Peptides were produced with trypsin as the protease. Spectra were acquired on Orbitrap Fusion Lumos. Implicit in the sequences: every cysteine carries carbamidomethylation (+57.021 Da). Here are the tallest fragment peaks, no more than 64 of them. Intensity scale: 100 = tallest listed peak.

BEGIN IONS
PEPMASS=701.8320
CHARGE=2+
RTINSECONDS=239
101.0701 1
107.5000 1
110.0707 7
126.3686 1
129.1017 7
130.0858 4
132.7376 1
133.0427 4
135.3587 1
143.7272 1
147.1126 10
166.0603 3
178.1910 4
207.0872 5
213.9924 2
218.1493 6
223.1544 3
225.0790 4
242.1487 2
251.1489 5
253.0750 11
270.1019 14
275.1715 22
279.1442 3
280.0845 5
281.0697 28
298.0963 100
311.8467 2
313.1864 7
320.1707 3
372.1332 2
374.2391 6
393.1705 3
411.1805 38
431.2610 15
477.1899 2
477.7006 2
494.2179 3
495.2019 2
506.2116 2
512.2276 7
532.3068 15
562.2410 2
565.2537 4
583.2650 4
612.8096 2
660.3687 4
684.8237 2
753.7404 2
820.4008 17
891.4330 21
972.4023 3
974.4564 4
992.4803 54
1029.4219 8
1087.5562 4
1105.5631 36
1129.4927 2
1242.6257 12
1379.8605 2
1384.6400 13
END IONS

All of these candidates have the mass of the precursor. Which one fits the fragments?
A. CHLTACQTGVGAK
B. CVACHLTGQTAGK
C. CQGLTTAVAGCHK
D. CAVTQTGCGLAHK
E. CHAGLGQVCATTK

Selected: A, CHLTACQTGVGAK. How many b and y ions match? 18 for A, 3 for B, 2 for C, 2 for D and 4 for E.

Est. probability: 0.99
Peak annotations:
* 101.0701 = imm Q
* 110.0707 = imm H
* 129.1017 = y1-H2O
* 130.0858 = y1-NH3
* 133.0427 = a1
* 147.1126 = y1
* 218.1493 = y2
* 223.1544 = internal-HL-CO
* 251.1489 = internal-HL
* 270.1019 = a2
* 275.1715 = y3
* 280.0845 = b2-H2O
* 298.0963 = b2
* 374.2391 = y4
* 393.1705 = b3-H2O
* 411.1805 = b3
* 431.2610 = y5
* 477.7006 = b8-H2O++
* 494.2179 = b4-H2O
* 506.2116 = b9-H2O++
* 512.2276 = b4
* 532.3068 = y6
* 565.2537 = b5-H2O
* 583.2650 = b5
* 612.8096 = y12-H2O++
* 660.3687 = y7
* 820.4008 = y8
* 891.4330 = y9
* 972.4023 = b8
* 992.4803 = y10
* 1029.4219 = b9
* 1087.5562 = y11-H2O
* 1105.5631 = y11
* 1242.6257 = y12